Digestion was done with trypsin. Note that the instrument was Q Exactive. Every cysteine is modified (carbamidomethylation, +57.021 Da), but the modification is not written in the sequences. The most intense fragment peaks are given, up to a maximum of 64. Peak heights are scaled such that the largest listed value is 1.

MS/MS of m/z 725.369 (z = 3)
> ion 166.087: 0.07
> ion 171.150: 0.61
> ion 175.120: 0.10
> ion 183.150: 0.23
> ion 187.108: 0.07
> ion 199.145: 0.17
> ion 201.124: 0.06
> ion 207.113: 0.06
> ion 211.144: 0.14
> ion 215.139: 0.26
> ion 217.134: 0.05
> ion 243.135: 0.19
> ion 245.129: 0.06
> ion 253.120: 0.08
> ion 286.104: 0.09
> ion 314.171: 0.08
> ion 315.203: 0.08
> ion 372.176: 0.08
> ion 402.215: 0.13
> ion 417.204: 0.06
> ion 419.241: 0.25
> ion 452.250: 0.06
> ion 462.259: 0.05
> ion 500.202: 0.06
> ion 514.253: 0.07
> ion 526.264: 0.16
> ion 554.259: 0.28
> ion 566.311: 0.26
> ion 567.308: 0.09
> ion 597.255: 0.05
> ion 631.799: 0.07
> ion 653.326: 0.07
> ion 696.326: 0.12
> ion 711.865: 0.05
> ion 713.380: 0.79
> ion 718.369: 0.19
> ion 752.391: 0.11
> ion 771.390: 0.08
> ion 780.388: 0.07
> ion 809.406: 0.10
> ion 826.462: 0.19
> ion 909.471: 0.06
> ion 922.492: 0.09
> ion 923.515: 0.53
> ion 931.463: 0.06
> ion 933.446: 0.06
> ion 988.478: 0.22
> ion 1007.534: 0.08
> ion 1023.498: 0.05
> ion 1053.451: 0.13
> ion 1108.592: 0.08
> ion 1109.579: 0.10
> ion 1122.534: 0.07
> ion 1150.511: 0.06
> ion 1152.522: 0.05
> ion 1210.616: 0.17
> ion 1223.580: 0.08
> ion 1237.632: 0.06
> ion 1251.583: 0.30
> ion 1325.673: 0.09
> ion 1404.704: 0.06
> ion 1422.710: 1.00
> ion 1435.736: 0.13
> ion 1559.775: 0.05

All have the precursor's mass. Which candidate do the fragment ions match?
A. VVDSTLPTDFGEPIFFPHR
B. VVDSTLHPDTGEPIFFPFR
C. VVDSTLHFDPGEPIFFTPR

Answer: B

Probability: 0.99
Peak identities: y(1) at 175.120, y(3) at 419.241, y(4) at 566.311, y(5) at 713.380, y(6) at 826.462, y(7) at 923.515, y(7)++ at 462.259, y(9) at 1109.579, y(10) at 1210.616, y(11) at 1325.673, y(12) at 1422.710, y(12)++ at 711.865, y(13) at 1559.775, y(13)++ at 780.388, y(17)++ at 988.478, b(2) at 199.145, b(3) at 314.171, b(7) at 752.391, b(11) at 1122.534, b(12) at 1251.583, y(3)-NH3 at 402.215, y(12)-H2O at 1404.704, y(13)-H2O++ at 771.390, a(2) at 171.150, int. PI-CO at 183.150, int. PI at 211.144, int. TL at 215.139, int. FP-CO at 217.134, int. FP at 245.129, int. PDTGE at 500.202, int. PDTGEP at 597.255